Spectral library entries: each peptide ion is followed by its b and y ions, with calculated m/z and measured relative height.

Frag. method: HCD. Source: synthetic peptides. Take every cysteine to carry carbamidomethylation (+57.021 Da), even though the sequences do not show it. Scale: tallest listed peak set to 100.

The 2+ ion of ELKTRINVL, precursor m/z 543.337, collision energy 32
132.10 21 y1
231.17 17 y2
243.13 10 b2
314.69 1 b5++
345.21 2 y3
371.23 4 b3
371.23 4 b6++
422.27 52 y7++
428.26 24 b7++
458.30 1 y4
472.28 2 b4
477.79 21 b8++
478.82 24 y8++
614.40 20 y5
628.38 6 b5
715.45 100 y6
741.46 4 b6
843.54 87 y7
855.50 20 b7
954.57 7 b8
956.63 4 y8

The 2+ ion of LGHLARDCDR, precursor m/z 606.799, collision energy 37
175.12 100 y1
308.17 56 b3
421.26 14 b4
450.18 35 y3
550.26 19 y9++
565.20 17 y4
763.42 21 b7
1038.48 29 b9

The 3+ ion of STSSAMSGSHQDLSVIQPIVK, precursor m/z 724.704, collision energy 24
147.11 4 y1
189.09 41 b2
246.18 4 y2
276.12 2 b3
349.23 3 y6++
363.15 3 b4
398.77 2 y7++
434.19 7 b5
456.32 22 y4
498.83 1 y9++
531.22 1 b11++
565.23 3 b6
584.38 12 y5
588.73 6 b12++
620.37 1 y11++
645.27 4 b13++
652.26 1 b7
688.79 4 b14++
688.90 6 y12++
697.46 29 y6
732.41 4 y13++
738.33 1 b15++
760.93 22 y14++
794.87 1 b16++
796.53 11 y7
804.44 56 y15++
858.90 1 b17++
869.96 74 y16++
883.56 25 y8
905.48 45 y17++
933.37 1 b10
949.00 40 y18++
992.51 100 y19++
996.65 4 y9
1043.04 2 y20++
1111.67 4 y10
1176.46 2 b12
1239.73 2 y11
1289.54 2 b13
1376.57 2 b14
1475.64 1 b15